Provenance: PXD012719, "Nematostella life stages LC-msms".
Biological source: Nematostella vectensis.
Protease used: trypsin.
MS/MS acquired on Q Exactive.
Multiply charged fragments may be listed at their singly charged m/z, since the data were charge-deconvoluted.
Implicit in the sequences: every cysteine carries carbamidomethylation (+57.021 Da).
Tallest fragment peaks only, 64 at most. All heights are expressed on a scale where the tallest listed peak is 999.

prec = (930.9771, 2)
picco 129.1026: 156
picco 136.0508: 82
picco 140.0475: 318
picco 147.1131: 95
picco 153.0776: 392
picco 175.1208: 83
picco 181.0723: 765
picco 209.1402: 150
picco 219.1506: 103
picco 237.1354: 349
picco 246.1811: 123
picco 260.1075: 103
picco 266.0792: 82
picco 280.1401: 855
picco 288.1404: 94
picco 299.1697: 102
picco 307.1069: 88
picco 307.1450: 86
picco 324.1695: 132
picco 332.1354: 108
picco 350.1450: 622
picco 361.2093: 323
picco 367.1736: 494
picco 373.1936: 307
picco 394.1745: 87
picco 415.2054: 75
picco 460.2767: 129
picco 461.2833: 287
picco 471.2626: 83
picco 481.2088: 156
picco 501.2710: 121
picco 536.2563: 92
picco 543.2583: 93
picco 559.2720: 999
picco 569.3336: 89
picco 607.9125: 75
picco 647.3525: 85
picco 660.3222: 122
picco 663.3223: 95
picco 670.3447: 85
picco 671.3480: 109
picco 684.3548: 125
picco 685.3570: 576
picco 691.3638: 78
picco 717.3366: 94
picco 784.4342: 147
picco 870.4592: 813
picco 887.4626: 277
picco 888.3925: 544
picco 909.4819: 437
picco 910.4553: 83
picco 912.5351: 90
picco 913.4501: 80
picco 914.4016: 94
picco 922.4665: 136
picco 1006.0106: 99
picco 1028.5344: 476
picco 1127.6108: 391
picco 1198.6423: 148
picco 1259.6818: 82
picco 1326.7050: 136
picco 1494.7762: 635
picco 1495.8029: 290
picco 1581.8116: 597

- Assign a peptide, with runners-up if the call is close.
  #1 [+43.0058]-HVSPAGAAVGTPLTPDEAK (0.85)

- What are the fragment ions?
  559.2720 (y5); 280.1401 (b2); 870.4592 (y8); 181.0723 (b1); 1494.7762 (y16); 1581.8116 (y17); 367.1736 (b3); 1028.5344 (y10); 153.0776 (a1); 1127.6108 (y11); 129.1026 (y1-H2O); 1198.6423 (y12); 1326.7050 (y14); 922.4665 (precursor-NH3^2); 660.3222 (y6); 299.1697 (int. GAAV); 663.3223 (b7); 147.1131 (y1); 691.3638 (b15-H2O^2)

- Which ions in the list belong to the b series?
  b1, b2, b3 and b7.

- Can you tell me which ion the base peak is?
  Ion y5 is the peak at m/z 559.2720: the last 5 residues (PDEAK), charge 1+.